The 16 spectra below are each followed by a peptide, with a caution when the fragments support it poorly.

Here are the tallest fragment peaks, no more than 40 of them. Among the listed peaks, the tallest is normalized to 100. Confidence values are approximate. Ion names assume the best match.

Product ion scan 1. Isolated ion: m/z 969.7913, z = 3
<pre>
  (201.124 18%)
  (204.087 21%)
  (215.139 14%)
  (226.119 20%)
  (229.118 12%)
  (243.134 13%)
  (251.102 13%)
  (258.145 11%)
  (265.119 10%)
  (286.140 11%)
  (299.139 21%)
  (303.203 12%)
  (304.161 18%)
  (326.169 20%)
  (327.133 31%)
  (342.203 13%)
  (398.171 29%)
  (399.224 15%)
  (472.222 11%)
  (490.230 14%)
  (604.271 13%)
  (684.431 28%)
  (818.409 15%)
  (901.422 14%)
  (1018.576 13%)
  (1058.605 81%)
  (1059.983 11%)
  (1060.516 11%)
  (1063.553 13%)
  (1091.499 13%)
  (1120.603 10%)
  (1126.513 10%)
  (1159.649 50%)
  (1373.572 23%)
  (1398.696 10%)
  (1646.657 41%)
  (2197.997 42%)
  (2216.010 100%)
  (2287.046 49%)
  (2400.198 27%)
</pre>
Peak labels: 303.203 [y3 +GVK], 1059.983 [y19++], 2216.010 [y20 +P], 2287.046 [y21 +A], 1373.572 [b13], 1646.657 [b16 +ASD], 2197.997 [y20-H2O], 226.119 [b3-H2O], 490.230 [b5-H2O], 286.140 [int(EGV)], 342.203 [int(VLE)]
Likeliest peptide: GSVTYIAPPGNYDASDVVLELEFEGVK + a calcium ion in place of two protons (+37.947 Da) (site open)
Estimated confidence: low

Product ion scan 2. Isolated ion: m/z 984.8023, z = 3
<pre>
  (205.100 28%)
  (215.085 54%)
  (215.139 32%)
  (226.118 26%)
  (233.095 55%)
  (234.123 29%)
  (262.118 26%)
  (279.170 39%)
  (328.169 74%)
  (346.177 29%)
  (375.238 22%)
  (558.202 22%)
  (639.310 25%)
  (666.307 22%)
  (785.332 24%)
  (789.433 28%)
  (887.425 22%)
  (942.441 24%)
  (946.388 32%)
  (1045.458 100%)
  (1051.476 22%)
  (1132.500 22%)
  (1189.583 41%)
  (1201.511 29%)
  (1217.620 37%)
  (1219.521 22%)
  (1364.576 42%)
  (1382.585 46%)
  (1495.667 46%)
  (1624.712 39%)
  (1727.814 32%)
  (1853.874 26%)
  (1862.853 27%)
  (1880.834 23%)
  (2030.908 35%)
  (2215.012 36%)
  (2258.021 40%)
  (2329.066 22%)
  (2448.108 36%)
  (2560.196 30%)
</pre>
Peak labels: 279.170 [y2 +FI], 1189.583 [y21++], 233.095 [b2 +MT], 346.177 [b3 +I], 2560.196 [b24], 215.085 [b2-H2O], 328.169 [b3-H2O], 205.100 [a2], 558.202 [int(PSEED)]
Likeliest peptide: MTIAGTTDTPTDVTHHPIPSEEDINFI
Estimated confidence: low

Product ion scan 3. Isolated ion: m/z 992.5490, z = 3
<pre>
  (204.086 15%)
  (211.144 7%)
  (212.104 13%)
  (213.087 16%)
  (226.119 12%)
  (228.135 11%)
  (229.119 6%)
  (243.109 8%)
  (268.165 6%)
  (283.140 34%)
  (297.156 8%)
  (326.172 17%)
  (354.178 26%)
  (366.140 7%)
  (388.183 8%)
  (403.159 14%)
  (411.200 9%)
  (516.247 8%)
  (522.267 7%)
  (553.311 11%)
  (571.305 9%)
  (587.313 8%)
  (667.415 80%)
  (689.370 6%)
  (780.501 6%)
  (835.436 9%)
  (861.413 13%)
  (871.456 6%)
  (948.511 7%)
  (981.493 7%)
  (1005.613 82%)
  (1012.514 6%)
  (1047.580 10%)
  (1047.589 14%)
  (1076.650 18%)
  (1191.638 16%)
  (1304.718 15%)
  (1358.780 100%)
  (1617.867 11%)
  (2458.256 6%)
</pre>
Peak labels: 667.415 [y7], 780.501 [y8 +L], 1005.613 [y11 +PGA], 1076.650 [y12 +A], 1358.780 [y15 +PGQ], 212.104 [b2 +[Carbamidomethyl]-GP], 835.436 [b9], 948.511 [b10 +L], 1047.580 [b11 +V], 1191.638 [b13 +SG], 1304.718 [b14 +I], 1617.867 [b19], 211.144 [int(LP)], 226.119 [int(GAP)], 243.109 [int(AGGG)], 268.165 [int(LPG)], 283.140 [int(PGQ)], 297.156 [int(QAP)], 354.178 [int(APGQ)]
Likeliest peptide: [Carbamidomethyl]-GPPPSGIATLVSGIAGGGAPGQAPGALPGPGLVK
Estimated confidence: very low

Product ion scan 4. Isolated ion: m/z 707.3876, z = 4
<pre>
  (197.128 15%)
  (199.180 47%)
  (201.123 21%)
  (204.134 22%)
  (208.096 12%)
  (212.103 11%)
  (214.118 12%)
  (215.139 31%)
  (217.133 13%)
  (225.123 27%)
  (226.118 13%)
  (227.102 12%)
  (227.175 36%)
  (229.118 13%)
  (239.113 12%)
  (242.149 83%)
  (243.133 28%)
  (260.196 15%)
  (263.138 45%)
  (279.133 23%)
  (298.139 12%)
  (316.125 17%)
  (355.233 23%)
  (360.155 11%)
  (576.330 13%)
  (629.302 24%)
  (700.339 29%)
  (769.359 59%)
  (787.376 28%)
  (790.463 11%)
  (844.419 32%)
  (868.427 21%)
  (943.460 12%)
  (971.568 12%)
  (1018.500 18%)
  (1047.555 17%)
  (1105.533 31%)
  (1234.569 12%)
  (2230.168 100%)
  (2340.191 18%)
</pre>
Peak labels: 260.196 [y2 +IK], 971.568 [y8], 2230.168 [y18], 242.149 [b2 +LQ], 355.233 [b3 +L], 225.123 [b2-NH3], 360.155 [int(PFD)]
Likeliest peptide: LQLLEPFDKWDGKD[Carbamidomethyl]LEDLQILIK
Estimated confidence: very low
Competing matches: LQLLEPFDKWD[Carbamidomethyl]GKDLEDLQILIK - very low; LQLLEPFD[Carbamidomethyl]KWDGKDLEDLQILIK - very low; LQLLEPFDKWDGK[Carbamidomethyl]DLEDLQILIK - very low
Same sequence; the site is what is uncertain.

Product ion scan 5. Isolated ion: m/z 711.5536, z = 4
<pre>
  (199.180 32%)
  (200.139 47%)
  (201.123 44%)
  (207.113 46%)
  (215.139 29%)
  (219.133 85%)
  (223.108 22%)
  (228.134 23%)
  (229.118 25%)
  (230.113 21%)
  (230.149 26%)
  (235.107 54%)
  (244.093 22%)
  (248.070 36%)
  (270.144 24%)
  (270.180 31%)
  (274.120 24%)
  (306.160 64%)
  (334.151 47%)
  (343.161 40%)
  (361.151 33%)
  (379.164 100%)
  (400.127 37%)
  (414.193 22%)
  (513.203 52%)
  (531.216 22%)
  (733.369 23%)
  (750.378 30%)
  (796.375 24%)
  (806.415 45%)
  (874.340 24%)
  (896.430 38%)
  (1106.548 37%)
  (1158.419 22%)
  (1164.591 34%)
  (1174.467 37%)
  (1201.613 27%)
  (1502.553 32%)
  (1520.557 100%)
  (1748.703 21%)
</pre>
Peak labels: 1174.467 [y9], 1520.557 [y13], 874.340 [y15++ +NI], 334.151 [b2 +FW], 796.375 [b6], 1502.553 [y13-H2O], 306.160 [a2]
Likeliest peptide: FWSFVEATQNIGSSDHHDTDHSYY
Estimated confidence: low

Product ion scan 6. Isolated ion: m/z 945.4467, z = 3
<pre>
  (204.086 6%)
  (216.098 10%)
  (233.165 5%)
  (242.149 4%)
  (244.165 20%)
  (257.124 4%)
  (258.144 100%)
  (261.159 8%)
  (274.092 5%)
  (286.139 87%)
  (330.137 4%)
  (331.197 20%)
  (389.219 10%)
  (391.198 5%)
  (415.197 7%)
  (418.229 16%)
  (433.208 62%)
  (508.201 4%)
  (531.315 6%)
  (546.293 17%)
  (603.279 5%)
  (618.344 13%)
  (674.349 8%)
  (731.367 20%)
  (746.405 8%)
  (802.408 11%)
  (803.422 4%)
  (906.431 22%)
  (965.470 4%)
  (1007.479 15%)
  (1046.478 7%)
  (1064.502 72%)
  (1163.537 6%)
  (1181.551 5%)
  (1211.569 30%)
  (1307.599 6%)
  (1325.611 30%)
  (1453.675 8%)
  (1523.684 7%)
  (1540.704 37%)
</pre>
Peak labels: 244.165 [y2 +PK], 331.197 [y3 +S], 418.229 [y4 +S], 531.315 [y5 +L], 618.344 [y6 +S], 746.405 [y7 +Q], 906.431 [y8 +C[Carbamidomethyl]], 1007.479 [y9 +T], 1064.502 [y10 +G], 1211.569 [y11 +F], 1325.611 [y12 +N], 1453.675 [y13 +Q], 1540.704 [y14 +S], 286.139 [b2 +[Carbamidomethyl]-DL], 433.208 [b3 +F], 546.293 [b4 +L], 674.349 [b5 +Q], 731.367 [b6 +G], 802.408 [b7 +A], 965.470 [b8 +Y], 1181.551 [b10 +DT], 1307.599 [y12-H2O], 1523.684 [y14-NH3], 415.197 [b3-H2O], 1163.537 [b10-H2O], 258.144 [a2], 216.098 [int(SQ)], 233.165 [int(LF-CO)], 242.149 [int(LQ)], 257.124 [int(QGA)], 261.159 [int(LF)], 389.219 [int(FLQ)]
Likeliest peptide: [Carbamidomethyl]-DLFLQGAYDTISQNFGTC[Carbamidomethyl]QSLSSPK
Estimated confidence: low
Competing matches: D[Carbamidomethyl]LFLQGAYDTISQNFGTC[Carbamidomethyl]QSLSSPK - very low
Same sequence; the site is what is uncertain.

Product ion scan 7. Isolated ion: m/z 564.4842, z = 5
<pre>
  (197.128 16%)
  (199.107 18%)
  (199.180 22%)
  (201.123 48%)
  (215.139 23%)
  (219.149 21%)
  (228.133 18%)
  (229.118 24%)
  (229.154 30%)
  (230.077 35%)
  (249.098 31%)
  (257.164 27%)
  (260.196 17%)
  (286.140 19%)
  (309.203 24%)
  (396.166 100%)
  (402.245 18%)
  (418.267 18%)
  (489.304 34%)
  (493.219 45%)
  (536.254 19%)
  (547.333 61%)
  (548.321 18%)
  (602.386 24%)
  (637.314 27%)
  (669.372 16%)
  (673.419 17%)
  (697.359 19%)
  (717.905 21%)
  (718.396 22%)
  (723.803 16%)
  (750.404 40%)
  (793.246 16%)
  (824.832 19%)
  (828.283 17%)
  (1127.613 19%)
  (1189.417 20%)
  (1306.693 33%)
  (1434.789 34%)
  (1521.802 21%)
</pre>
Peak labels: 260.196 [y2 +LK], 418.267 [y4 +GT], 489.304 [y5 +A], 602.386 [y6 +I], 673.419 [y7 +A], 669.372 [y13++], 1434.789 [y14 +P], 717.905 [y14++], 1521.802 [y15 +S], 230.077 [b2 +ND], 824.832 [b15++], 201.123 [y4-NH3++], 286.140 [int(TSP)]
Likeliest peptide: NDANPETHAFVTSPEIVTALAIAGTLK + a calcium ion in place of two protons (+37.947 Da) (site open)
Estimated confidence: low

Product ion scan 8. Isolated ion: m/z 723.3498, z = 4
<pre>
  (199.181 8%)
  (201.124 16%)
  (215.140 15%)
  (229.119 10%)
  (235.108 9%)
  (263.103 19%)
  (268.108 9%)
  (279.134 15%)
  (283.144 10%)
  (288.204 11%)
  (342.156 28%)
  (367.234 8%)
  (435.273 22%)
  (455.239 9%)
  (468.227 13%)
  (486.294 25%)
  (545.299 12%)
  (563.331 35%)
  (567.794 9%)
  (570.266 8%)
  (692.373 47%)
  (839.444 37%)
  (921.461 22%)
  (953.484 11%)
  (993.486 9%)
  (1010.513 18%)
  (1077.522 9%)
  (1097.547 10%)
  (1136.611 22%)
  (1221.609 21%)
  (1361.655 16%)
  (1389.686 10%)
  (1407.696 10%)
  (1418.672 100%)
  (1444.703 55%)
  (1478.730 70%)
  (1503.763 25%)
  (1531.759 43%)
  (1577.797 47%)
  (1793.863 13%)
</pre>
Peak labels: 288.204 [y2 +LR], 435.273 [y3 +F], 563.331 [y4 +Q], 692.373 [y5 +E], 839.444 [y6 +F], 953.484 [y7 +N], 1010.513 [y8 +G], 1097.547 [y9 +S], 342.156 [b2 +[Carbamidomethyl]-FH], 455.239 [b3 +L], 570.266 [b4 +D], 921.461 [b7 +LTH], 1361.655 [b11], 1418.672 [b12 +G], 1531.759 [b13 +I], 1793.863 [b15 +FD], 993.486 [y8-NH3], 1503.763 [a13], 201.124 [int(LD-CO)], 215.140 [int(LT)], 229.119 [int(LD)], 235.108 [int(FD-CO)], 263.103 [int(FD)]
Likeliest peptide: [Carbamidomethyl]-FHLDLTHPVEDGIFDSGNFEQFLR
Estimated confidence: moderate
Competing matches: FH[Carbamidomethyl]LDLTHPVEDGIFDSGNFEQFLR - very low
Same sequence; the site is what is uncertain.

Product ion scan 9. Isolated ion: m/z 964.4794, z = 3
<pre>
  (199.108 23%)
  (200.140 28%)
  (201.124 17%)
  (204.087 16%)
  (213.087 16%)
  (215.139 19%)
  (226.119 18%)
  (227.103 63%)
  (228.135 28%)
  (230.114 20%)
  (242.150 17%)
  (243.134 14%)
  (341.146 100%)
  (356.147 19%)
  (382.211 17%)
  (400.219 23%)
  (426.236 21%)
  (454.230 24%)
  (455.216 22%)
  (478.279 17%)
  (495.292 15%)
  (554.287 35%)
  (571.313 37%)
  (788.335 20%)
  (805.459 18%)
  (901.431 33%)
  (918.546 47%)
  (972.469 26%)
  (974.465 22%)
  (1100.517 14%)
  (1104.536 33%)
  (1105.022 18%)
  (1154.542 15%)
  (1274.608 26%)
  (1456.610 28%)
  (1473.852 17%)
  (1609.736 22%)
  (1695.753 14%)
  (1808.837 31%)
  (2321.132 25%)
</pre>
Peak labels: 571.313 [y5], 1154.542 [y20++], 228.135 [b3 +LGG], 400.219 [b5 +TA], 1104.536 [b21++], 2321.132 [b22 +L], 554.287 [y5-NH3], 382.211 [b5-H2O], 495.292 [b6-H2O], 200.140 [a3], 230.114 [int(GTA)], 341.146 [int(PEN)], 454.230 [int(LPEN)], 455.216 [int(DLPE)]
Likeliest peptide: LGGTALAQC[Carbamidomethyl]FSQLGEHPPDLDLPENLV
Estimated confidence: low

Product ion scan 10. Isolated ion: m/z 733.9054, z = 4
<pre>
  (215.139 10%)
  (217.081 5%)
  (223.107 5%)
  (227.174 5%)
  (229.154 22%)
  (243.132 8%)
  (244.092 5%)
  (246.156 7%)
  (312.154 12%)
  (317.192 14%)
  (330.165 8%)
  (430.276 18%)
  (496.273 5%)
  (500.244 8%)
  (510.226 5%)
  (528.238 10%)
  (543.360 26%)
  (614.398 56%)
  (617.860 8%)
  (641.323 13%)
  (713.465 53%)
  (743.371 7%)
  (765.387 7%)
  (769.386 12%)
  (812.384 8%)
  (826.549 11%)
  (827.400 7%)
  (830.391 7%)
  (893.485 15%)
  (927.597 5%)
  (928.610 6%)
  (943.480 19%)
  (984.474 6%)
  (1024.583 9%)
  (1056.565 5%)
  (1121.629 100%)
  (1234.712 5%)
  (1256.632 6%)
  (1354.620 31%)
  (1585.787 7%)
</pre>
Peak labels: 229.154 [y2 +PL], 1024.583 [y9], 1121.629 [y10 +P], 1234.712 [y11 +L], 617.860 [y11++], 500.244 [b5], 743.371 [b8 +SGV], 830.391 [b9 +S], 943.480 [b10 +L], 1056.565 [b11 +L], 1256.632 [b13 +EA], 1585.787 [b16 +LDT], 812.384 [b9-H2O], 312.154 [int(LDT-H2O)], 330.165 [int(LDT)]
Likeliest peptide: KEGNASGVSLLEALDTILPPTRPTDKPL
Estimated confidence: high
Share of listed intensity explained: 40%; Source protein: Elongation factor 1-alpha 2 (Eef1a2, P62631)

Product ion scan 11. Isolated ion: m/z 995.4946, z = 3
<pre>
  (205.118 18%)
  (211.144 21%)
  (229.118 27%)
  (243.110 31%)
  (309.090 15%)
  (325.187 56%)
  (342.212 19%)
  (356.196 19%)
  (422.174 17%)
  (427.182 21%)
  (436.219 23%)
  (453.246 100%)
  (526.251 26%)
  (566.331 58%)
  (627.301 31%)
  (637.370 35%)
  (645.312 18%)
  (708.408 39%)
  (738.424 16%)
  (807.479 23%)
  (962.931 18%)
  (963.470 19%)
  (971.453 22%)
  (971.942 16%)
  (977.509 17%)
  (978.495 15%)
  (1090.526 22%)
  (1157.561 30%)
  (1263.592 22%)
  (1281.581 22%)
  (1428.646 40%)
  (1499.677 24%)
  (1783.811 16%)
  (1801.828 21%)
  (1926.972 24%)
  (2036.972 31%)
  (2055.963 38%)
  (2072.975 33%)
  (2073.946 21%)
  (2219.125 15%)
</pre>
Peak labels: 205.118 [y2 +VS], 229.118 [b2 +EV], 645.312 [b6], 1281.581 [b11], 1428.646 [b12 +F], 1499.677 [b13 +A], 1801.828 [b16 +SNT], 2072.975 [b19 +SAL], 427.182 [b4-H2O], 526.251 [b5-H2O], 627.301 [b6-H2O], 1783.811 [b16-H2O], 971.942 [b18-NH3++], 2055.963 [b19-NH3], 325.187 [int(PIN)], 356.196 [int(INQ)], 453.246 [int(PINQ)], 566.331 [int(PINQI)], 637.370 [int(PINQIA)]
Likeliest peptide: EVESVTPEHC[Carbamidomethyl]IFASNTSALPINQIAAVS
Estimated confidence: high
Share of listed intensity explained: 57%; Source protein: Trifunctional enzyme subunit alpha, mitochondrial (Hadha, Q8BMS1)

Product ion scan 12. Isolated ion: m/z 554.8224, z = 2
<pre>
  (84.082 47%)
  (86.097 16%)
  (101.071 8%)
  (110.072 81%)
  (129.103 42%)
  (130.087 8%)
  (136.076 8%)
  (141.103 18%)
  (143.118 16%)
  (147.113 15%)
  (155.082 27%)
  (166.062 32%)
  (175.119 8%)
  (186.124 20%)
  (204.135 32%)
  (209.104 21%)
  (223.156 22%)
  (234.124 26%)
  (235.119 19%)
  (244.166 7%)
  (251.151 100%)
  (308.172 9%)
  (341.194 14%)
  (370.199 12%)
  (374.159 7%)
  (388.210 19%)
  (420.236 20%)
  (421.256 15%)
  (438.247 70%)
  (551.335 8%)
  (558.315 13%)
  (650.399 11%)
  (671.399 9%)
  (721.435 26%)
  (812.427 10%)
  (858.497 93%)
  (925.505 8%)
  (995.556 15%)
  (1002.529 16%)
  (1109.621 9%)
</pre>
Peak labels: 147.113 [y1 +K], 204.135 [y2 +G], 341.194 [y3 +H], 438.247 [y4 +P], 551.335 [y5 +I], 650.399 [y6 +V], 721.435 [y7 +A], 858.497 [y8 +H], 995.556 [y9 +H], 251.151 [b2 +LH], 388.210 [b3 +H], 558.315 [b5 +AV], 671.399 [b6 +I], 129.103 [y1-H2O], 130.087 [y1-NH3], 186.124 [y2-H2O], 420.236 [y4-H2O], 370.199 [b3-H2O], 223.156 [a2], 209.104 [int(HA)], 235.119 [int(PH)], 308.172 [int(HAV)], 421.256 [int(HAVI)], 84.082 [imm. K-NH3], 86.097 [imm. L/I], 110.072 [imm. H]
Likeliest peptide: LHHAVIPHGK
Estimated confidence: very high
Share of listed intensity explained: 79%; Source protein: NADH dehydrogenase [ubiquinone] 1 alpha subcomplex subunit 9, mitochondrial (Ndufa9, Q9DC69)

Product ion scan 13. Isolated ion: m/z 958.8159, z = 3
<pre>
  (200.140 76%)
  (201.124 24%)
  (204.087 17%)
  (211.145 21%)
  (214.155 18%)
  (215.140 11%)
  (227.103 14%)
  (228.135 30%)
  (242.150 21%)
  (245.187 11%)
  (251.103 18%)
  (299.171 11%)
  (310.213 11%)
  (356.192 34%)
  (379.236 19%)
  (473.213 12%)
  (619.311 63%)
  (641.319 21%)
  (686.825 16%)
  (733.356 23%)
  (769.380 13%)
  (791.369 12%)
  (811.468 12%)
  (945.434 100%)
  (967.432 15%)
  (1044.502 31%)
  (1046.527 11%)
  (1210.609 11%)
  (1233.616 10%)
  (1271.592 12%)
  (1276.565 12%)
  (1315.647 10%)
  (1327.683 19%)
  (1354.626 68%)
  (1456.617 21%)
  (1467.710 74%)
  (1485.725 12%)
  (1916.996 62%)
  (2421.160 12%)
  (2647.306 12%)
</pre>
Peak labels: 619.311 [y5], 733.356 [y6 +N], 945.434 [y8 +PD], 473.213 [y8++], 1044.502 [y9 +V], 1327.683 [y12 +GLI], 1210.609 [y21++], 2647.306 [y23 +QV], 228.135 [b2 +NI], 356.192 [b3 +Q], 1233.616 [b11], 1315.647 [y23-NH3++], 200.140 [a2], 214.155 [int(IQ-CO)], 215.140 [int(LT)], 242.150 [int(IQ)], 299.171 [int(ANL)], 310.213 [int(IVP)]
Likeliest peptide: NIQVDEANLLTWQGLIVPDNPPYDK with a sodium ion in place of a proton (+21.982 Da); the site is not settled
Estimated confidence: low

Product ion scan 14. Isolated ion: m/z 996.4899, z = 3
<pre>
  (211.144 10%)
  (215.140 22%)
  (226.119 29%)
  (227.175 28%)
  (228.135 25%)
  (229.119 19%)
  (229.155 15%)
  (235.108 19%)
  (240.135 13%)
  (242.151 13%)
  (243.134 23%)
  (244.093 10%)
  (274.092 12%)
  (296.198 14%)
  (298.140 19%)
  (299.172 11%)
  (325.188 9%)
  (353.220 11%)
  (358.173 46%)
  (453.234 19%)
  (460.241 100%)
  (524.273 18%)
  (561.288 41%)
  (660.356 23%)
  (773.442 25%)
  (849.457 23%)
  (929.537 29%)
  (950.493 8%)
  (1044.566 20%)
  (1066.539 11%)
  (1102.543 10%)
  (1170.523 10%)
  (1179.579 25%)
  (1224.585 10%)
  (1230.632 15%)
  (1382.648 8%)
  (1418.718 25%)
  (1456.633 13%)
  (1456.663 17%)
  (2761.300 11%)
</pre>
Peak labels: 460.241 [y4], 561.288 [y5 +T], 660.356 [y6 +V], 773.442 [y7 +I], 929.537 [y9 +GV], 1044.566 [y10 +D], 1230.632 [y11 +W], 1418.718 [y13 +ST], 2761.300 [y26], 227.175 [b2 +IL], 1456.663 [b14], 215.140 [int(EI-CO)], 243.134 [int(EI)], 244.093 [int(GDA)], 299.172 [int(LGQ)]
Likeliest peptide: ILGQEGDASYLASEISTWDGVIVTPSEK with a sodium ion in place of a proton (+21.982 Da); the site is not settled
Estimated confidence: low

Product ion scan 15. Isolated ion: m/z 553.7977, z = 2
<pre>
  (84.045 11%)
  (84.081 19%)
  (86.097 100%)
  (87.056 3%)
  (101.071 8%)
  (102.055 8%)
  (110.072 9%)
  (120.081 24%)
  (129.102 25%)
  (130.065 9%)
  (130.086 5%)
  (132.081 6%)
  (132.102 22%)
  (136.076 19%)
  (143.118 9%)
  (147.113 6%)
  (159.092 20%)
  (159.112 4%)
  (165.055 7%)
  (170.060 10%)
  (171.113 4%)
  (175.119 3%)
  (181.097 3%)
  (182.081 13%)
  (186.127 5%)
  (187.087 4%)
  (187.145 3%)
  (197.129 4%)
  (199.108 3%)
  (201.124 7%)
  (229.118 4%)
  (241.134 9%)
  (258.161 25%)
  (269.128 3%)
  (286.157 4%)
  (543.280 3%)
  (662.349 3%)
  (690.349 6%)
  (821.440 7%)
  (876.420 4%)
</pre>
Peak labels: 132.102 [y1 +L], 821.440 [y7], 286.157 [b2 +WV], 690.349 [b5 +FKE], 876.420 [b7 +EG], 258.161 [a2], 84.045 [imm. E-H2O], 84.081 [imm. K-NH3], 86.097 [imm. L/I], 102.055 [imm. E], 120.081 [imm. F], 159.092 [imm. W]
Likeliest peptide: WVFKEEGVL
Estimated confidence: low

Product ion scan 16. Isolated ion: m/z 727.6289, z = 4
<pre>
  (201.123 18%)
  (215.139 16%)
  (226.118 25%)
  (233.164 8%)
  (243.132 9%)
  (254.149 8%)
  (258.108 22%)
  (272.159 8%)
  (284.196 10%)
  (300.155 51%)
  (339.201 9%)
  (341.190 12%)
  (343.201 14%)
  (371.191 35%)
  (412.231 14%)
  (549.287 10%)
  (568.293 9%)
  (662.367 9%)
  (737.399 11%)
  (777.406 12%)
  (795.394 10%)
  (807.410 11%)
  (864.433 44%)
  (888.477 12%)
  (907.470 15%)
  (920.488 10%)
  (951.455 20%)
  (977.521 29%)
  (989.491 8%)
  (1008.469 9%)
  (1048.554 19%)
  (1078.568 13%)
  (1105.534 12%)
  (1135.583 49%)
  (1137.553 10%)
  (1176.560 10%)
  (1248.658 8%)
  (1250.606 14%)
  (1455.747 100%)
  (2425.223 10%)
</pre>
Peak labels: 341.190 [y2 +H[Carbamidomethyl]K], 412.231 [y3 +A], 549.287 [y4 +H], 662.367 [y5 +L], 777.406 [y6 +D], 864.433 [y7 +S], 977.521 [y8 +L], 1048.554 [y9 +A], 1135.583 [y10 +S], 568.293 [y10++], 1248.658 [y11 +L], 737.399 [y14++ +PGA], 300.155 [b3 +IAD], 371.191 [b4 +A], 1455.747 [y14-H2O], 272.159 [a3], 201.123 [int(LS)], 226.118 [int(PGA)], 258.108 [int(ADA)], 339.201 [int(LPGA)]
Likeliest peptide: IADALASAAGHLDDLPGALSALSDLHAH[Carbamidomethyl]K
Estimated confidence: very low

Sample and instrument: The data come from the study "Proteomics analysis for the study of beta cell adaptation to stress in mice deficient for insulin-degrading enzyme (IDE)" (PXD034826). Organism: Mus musculus. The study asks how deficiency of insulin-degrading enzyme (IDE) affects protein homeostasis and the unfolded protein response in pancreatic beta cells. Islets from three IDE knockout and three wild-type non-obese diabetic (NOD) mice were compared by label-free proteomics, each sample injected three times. The protease here was trypsin. Instrument of acquisition: timsTOF. Multiply charged fragments may be listed at their singly charged m/z, since the data were charge-deconvoluted.